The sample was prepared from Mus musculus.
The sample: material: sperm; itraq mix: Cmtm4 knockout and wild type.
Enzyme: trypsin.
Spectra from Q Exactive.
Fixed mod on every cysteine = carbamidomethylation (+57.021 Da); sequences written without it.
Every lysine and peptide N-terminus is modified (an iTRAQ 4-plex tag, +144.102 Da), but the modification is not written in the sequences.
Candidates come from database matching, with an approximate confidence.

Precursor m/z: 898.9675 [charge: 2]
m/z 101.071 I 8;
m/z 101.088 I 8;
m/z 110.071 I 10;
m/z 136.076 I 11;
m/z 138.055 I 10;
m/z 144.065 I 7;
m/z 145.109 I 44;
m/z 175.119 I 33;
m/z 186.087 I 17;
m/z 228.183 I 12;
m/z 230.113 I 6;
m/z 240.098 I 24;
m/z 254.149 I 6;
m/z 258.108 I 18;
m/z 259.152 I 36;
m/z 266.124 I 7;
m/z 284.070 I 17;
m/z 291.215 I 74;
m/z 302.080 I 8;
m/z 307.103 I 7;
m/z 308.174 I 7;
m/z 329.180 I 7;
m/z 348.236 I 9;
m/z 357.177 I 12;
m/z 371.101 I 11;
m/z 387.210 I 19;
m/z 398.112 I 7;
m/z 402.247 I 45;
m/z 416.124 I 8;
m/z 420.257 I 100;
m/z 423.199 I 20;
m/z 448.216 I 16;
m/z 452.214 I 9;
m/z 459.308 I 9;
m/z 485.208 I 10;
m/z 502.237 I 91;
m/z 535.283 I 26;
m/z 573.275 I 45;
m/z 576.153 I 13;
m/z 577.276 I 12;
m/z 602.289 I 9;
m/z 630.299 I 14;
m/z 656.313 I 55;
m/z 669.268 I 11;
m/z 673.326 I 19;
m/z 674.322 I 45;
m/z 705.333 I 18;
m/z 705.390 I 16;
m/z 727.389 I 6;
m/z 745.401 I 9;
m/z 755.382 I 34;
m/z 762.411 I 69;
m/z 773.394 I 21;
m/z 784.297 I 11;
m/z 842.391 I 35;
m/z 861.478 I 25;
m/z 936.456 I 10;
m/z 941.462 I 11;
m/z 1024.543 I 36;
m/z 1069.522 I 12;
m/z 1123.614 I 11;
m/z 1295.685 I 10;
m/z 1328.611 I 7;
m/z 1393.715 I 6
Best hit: NQDATVYVGGLDEK, very high
Mods: only the fixed ones
Chemical formula: C72[13C]6H125N19[15N]2O27
Theoretical neutral mass: 1795.9196 Da
Mass error: +0.5 ppm
Bond coverage: 12 of 13
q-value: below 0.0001
Source protein: Splicing factor 3B subunit 4 (Sf3b4, Q8QZY9)
Precursor neutral mass: 1795.920 Da
Order not shown by the fragments: G10-L11
Annotated peaks: 101.071 [Q immonium], 136.076 [Y immonium], 145.109 [intact tag], 259.152 [b1+], 291.215 [y1+], 387.210 [b2+], 402.247 [y2-H2O+], 420.257 [y2+], 485.208 [b3-NH3+], 502.237 [b3+], 535.283 [y3+], 573.275 [b4+], 656.313 [b5-H2O+], 674.322 [b5+], 705.390 [y5+], 745.401 [a6+], 755.382 [b6-H2O+], 762.411 [y6+], 773.394 [b6+], 861.478 [y7+], 936.456 [b7+], 1024.543 [y8+], 1123.614 [y9+], 1295.685 [y11+]